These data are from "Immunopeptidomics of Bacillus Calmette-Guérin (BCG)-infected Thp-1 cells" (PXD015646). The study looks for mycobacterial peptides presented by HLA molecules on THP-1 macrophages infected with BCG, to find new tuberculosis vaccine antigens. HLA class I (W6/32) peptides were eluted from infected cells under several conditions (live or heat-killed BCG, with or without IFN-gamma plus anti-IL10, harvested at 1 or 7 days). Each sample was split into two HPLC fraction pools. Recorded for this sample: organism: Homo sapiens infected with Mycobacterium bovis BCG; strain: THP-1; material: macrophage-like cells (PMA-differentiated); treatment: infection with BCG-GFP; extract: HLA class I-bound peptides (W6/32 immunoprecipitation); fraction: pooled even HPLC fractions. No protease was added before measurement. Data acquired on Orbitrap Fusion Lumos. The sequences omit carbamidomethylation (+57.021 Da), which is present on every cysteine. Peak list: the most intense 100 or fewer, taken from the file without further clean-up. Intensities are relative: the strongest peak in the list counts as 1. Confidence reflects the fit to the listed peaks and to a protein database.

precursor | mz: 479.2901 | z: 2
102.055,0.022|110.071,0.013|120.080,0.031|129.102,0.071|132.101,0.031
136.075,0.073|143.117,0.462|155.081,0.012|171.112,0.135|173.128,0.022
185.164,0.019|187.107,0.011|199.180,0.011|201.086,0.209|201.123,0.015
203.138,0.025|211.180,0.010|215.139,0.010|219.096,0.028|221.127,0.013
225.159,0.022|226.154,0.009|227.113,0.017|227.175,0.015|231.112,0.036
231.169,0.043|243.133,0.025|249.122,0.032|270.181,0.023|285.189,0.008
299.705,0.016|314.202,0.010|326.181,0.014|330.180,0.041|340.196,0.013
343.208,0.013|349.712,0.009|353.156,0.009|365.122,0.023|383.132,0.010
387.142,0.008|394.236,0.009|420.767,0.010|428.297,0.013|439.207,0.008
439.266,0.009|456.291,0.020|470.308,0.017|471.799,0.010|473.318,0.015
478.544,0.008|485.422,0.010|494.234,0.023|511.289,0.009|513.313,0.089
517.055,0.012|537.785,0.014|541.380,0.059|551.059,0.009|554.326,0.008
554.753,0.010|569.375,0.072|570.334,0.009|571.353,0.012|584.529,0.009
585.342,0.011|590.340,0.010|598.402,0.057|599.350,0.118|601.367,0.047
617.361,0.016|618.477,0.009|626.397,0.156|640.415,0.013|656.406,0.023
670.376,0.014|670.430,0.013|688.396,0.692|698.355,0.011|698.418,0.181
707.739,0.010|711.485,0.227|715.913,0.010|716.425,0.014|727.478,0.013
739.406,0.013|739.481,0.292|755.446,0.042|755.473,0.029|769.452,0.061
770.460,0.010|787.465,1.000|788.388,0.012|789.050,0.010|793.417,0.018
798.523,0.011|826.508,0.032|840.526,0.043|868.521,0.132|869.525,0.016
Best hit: GLVSRLLEA, high, 99%
Formula: C42H76N12O13
Theoretical neutral mass: 956.5655 Da
Precursor error: +0.2 ppm
Matched intensity: 70%
Bonds covered: 7 of 8
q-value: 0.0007
Protein: Telomerase protein component 1 (TEP1, Q99973)
Protein positions: 1575-1583
Measured neutral mass: 956.566 Da
Residues the ladder does not order: G1-L2
Peak identities: 102.055 = E immonium; 143.117 = a2; 171.112 = b2; 187.107 = int VS; 199.180 = int LL-CO; 201.086 = y2-H2O; 215.139 = int LE-CO; 219.096 = y2; 227.175 = int LL; 243.133 = int LE; 270.181 = b3; 343.208 = int VSR; 394.236 = y7++; 456.291 = int LVSR; 470.308 = int SRLL; 513.313 = b5; 598.402 = a6; 601.367 = y5; 626.397 = b6; 688.396 = y6; 711.485 = a7; 739.481 = b7; 769.452 = y7-H2O; 770.460 = y7-H2O iso1; 787.465 = y7; 840.526 = a8; 868.521 = b8; 869.525 = b8 iso1